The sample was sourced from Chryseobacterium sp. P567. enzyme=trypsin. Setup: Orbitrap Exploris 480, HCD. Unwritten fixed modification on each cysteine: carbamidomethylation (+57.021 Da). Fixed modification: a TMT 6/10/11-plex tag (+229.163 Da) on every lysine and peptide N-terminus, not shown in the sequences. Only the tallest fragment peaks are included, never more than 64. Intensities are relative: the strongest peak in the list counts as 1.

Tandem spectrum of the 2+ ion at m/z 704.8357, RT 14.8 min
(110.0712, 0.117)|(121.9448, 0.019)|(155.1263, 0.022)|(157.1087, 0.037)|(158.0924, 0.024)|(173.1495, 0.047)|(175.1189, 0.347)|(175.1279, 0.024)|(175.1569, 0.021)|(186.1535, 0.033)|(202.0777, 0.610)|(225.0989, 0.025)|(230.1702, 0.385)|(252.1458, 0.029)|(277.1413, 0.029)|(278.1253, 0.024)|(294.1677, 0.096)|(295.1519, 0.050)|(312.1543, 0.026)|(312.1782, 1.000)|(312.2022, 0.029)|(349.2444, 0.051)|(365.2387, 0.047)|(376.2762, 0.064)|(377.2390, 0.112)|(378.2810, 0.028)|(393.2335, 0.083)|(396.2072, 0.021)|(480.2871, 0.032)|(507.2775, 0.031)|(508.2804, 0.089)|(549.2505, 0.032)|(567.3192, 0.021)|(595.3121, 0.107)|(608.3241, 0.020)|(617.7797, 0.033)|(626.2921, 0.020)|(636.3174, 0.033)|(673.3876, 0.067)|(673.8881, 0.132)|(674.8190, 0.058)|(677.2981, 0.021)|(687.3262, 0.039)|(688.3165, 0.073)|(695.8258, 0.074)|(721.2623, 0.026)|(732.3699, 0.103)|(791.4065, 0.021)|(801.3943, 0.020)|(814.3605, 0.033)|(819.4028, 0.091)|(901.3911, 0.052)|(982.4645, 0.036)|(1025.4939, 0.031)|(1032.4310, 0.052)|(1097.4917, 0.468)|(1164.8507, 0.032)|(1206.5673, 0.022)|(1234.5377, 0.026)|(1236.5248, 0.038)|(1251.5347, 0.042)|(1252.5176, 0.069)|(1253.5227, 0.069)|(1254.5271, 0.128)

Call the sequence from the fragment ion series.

Precursor record: m/z 704.8357 | charge 2+ | neutral mass 1407.657 Da.

We read the y series from the C-terminus, starting from water plus a proton (19.018):
y1 175.1189: +156.1011 = R
y2 312.1782: +137.0593 = H
y? 677.2981: +365.1199 = a stretch that the mass alone does not identify
y? 814.3605: +137.0624 = H
y? 901.3911: +87.0306 = S
y? 1032.4310: +131.0399 = M
Interval from the last y ion to the full peptide (MH+): 376.23 = F with the terminal +229.16

b ions in order from the N-terminus, measured from a proton (1.007):
b1 377.2390: +376.2317 = F with the terminal +229.16
b2 508.2804: +131.0414 = M
b3 595.3121: +87.0317 = S
b4 732.3699: +137.0578 = H
b5 819.4028: +87.0329 = S
b6 982.4645: +163.0617 = Y
b7 1097.4917: +115.0272 = D
Going from the last b ion to the whole peptide (MH+ minus water): 293.16 = a mass that would fit H + R

The match is FMSHSYDHR (calculated mass 1407.656 Da).

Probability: 99%
Peak assignments: y1 at 175.1189, y2 at 312.1782, y5 at 677.2981, y6 at 814.3605, y7 at 901.3911, y8 at 1032.4310, b1 at 377.2390, b2 at 508.2804, b3 at 595.3121, b4 at 732.3699, b5 at 819.4028, b6 at 982.4645, b7 at 1097.4917, b7++ at 549.2505, b8++ at 617.7797, y1-H2O at 157.1087, y1-NH3 at 158.0924, y2-H2O at 294.1677, y2-NH3 at 295.1519, b5-H2O at 801.3943, a1 at 349.2444, a2 at 480.2871, a3 at 567.3192, a5 at 791.4065, prec-H2O++ at 695.8258, internal-SH at 225.0989, Imm-H at 110.0712, tag ion at 230.1702